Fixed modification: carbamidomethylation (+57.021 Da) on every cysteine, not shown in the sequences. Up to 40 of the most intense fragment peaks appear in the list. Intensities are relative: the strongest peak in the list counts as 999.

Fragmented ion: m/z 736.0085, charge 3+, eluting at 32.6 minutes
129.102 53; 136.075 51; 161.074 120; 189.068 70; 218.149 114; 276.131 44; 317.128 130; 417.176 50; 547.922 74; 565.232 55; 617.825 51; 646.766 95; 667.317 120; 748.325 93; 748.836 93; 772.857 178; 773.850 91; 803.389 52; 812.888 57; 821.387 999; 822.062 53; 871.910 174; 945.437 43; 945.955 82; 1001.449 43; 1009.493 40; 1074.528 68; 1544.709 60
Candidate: GMQFTPPVNCPNKECVEAK (90%)
Bond coverage: 7 of 18
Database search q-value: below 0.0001
Species: Caenorhabditis elegans
Observed mass: 2205.004 Da
Order not fixed by the main ion series: G1-M2, P7-C10, P11-E17, A18-K19
Fragment matches: 129.102 [y1-H2O+], 161.074 [a2+], 189.068 [b2+], 218.149 [y2+], 276.131 [internal QF], 317.128 [b3+], 772.857 [y13++], 812.888 [y14-NH3++], 821.387 [y14++], 871.910 [y15++], 945.437 [y16++], 1074.528 [y9+], 1544.709 [y13+]

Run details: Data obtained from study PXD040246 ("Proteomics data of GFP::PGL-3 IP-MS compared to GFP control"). The origin of the sample is Caenorhabditis elegans. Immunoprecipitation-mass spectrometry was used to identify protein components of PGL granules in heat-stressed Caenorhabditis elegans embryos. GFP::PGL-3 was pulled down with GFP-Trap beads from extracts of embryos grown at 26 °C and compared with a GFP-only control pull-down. Experimental condition: material: embryos; treatment: heat stress (26 °C); extract: GFP-Trap immunoprecipitation. The digesting enzyme was trypsin. Instrument and fragmentation method: Orbitrap Exploris 480, HCD.